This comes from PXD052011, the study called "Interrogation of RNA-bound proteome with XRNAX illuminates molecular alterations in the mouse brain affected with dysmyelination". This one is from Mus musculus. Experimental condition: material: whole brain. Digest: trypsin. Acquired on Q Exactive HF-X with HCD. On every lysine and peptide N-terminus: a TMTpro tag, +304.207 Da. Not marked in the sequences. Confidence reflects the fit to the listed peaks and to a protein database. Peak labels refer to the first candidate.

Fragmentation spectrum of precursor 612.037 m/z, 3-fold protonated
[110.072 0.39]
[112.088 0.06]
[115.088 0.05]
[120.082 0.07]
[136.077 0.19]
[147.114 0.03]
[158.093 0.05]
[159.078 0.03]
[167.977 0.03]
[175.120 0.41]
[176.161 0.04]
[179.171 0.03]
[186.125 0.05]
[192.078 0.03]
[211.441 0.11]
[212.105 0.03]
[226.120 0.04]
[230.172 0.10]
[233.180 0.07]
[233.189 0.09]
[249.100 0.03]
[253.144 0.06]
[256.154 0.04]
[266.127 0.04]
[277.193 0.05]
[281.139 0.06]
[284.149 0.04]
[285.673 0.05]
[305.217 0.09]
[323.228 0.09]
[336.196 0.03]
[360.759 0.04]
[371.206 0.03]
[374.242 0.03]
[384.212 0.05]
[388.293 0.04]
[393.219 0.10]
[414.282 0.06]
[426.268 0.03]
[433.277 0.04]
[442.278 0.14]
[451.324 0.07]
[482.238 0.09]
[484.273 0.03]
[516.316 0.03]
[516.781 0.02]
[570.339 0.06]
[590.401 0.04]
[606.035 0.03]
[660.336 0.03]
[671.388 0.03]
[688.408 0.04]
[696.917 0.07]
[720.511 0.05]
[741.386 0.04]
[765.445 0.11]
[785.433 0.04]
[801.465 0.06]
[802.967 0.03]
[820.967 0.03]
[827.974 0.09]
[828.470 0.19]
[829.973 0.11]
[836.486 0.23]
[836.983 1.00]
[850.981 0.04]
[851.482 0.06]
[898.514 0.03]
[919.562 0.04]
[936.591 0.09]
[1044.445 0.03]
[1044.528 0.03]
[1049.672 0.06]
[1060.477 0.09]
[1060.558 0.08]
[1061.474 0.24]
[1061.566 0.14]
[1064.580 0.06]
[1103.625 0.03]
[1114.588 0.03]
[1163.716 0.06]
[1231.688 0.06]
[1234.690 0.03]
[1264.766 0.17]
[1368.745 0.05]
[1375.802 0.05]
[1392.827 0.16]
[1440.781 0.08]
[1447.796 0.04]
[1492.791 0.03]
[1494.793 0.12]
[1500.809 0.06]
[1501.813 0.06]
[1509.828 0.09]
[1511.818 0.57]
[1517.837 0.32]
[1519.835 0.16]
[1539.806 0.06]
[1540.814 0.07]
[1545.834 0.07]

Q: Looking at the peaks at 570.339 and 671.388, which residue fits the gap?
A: The gap is 101.049, which matches threonine (T), residue mass 101.048.

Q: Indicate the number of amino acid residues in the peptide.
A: 10 residues long.

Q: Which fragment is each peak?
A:
110.072,imm. H
112.088,imm. R-NH3
158.093,y1-NH3
175.120,y1
285.673,b2++
305.217,tag ion
336.196,b3++
360.759,y3++
384.212,b4-H2O++
393.219,b4++
414.282,a1
442.278,b1
484.273,b6-H2O++
570.339,b2
590.401,y2-NH3
606.035,precursor-H2O+++
671.388,b3
688.408,y9-NH3++
696.917,y9++
720.511,y3
785.433,b4
898.514,b5
919.562,y5-NH3
936.591,y5
1049.672,y6
1114.588,b7
1163.716,y7
1264.766,y8
1375.802,y9-NH3
1392.827,y9

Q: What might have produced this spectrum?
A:
#1 HQTNISELKR - 99%

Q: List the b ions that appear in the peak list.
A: b1, b2, b3, b4, b5 and b7.

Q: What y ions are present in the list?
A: y1, y3, y5, y6, y7, y8 and y9.

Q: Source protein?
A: Band 4.1-like protein 3 (Epb41l3, Q9WV92), residues 570 to 579.